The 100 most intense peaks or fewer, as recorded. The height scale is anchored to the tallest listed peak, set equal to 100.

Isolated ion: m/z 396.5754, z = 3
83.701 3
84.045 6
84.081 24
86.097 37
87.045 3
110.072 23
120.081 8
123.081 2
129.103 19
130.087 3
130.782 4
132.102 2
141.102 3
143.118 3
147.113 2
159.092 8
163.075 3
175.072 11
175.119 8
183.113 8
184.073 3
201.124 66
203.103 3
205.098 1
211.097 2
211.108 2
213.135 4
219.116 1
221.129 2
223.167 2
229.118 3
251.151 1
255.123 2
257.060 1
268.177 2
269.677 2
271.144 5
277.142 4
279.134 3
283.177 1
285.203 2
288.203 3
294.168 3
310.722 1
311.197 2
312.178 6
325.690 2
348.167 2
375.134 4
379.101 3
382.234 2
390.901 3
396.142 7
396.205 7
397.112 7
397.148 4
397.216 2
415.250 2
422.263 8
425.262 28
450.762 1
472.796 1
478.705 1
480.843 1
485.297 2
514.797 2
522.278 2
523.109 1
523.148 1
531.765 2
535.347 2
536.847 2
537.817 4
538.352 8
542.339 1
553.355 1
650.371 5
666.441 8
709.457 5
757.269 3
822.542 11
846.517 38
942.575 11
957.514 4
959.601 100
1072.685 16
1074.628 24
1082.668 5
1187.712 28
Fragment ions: imm K-NH3 84.08 | imm L/I 86.10 | imm H 110.07 | y1 132.10 | a2 201.12 | b2-H2O 211.11 | y3++ 213.14 | b2 229.12 | internal LH 251.15 | y4++ 269.68 | internal RK 285.20 | y2 288.20 | internal HR 294.17 | b5++ 325.69 | b3-H2O 348.17 | b6++ 382.23 | parent-NH3+++ 390.90 | internal HRK 422.26 | y3 425.26 | b7++ 450.76 | b4 522.28 | internal LHRK 535.35 | y8++ 536.85 | b5 650.37 | y5 666.44 | y6 822.54 | y7-NH3 942.58 | y7 959.60 | y8 1072.69 | parent 1187.71
ID: DLHRKIHRI
Conf.: near certain
Modified residues: none
Calculated monoisotopic mass: 1186.7047 Da
Mass error: -0.3 ppm
Share of listed intensity explained: 60%
Bond coverage: 8 of 8
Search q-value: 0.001
Stretches of unproven order: none

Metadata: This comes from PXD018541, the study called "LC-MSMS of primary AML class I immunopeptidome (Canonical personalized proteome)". The origin of the sample is Homo sapiens. Undigested sample; no protease applied. Spectrometer: Q Exactive HF.